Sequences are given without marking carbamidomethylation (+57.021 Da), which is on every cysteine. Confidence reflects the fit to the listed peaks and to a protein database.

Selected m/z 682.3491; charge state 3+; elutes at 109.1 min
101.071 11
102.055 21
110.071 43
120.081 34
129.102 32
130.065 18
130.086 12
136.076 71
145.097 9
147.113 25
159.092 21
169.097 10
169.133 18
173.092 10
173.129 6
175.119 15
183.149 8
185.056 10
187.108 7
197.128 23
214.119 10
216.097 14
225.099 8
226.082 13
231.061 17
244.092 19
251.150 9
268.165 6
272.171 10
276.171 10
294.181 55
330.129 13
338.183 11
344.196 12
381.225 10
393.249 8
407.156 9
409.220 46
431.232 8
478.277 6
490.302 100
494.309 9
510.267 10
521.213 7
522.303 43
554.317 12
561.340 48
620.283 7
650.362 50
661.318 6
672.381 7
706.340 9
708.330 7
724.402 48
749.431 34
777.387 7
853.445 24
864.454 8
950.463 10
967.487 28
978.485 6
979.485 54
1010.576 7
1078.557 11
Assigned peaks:
  490.302 y4
  136.076 imm(Y)
  294.181 y2
  979.485 b9
  650.362 b6
  561.340 y5
  724.402 y6
  409.220 b4
  522.303 b5
  110.071 imm(H)
  749.431 b7
  120.081 imm(F)
  129.102 y1-H2O
  967.487 y8
  147.113 y1
  853.445 y7
  197.128 y3^2+
  102.055 imm(E)
  244.092 int. NE
  231.061 int. N(+0.98)D
  216.097 int. NE-CO
  226.082 int. NE-H2O
  330.129 int. VN(+0.98)D
  344.196 int. PVF
  130.086 y1-NH3
  101.071 imm(Q)
  1078.557 b10
  338.183 int. TVH
  169.097 int. AP
  173.092 b2
  950.463 y8-NH3
  381.225 a4
  276.171 y2-H2O
  214.119 int. VN
  407.156 int. NEY
  494.309 a5
  145.097 a2
  251.150 int. HI
  864.454 b8
  393.249 y3
  268.165 int. APV
  478.277 int. VHIQ
  661.318 b12^2+
Putative IDs:
#1 ATVHIQVN(+0.98)DVNEYAPVFK (99%)
Monoisotopic mass: 2044.0266 Da
Intensity explained: 83%
Backbone bonds with an ion: 15 of 17
Source protein: Calsyntenin-1 (CLSTN1, O94985)
Protein positions: 148-165
Measured neutral mass: 2044.025 Da

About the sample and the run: The sample analysed here came from Homo sapiens. Digested with trypsin. The fragmentation method was HCD.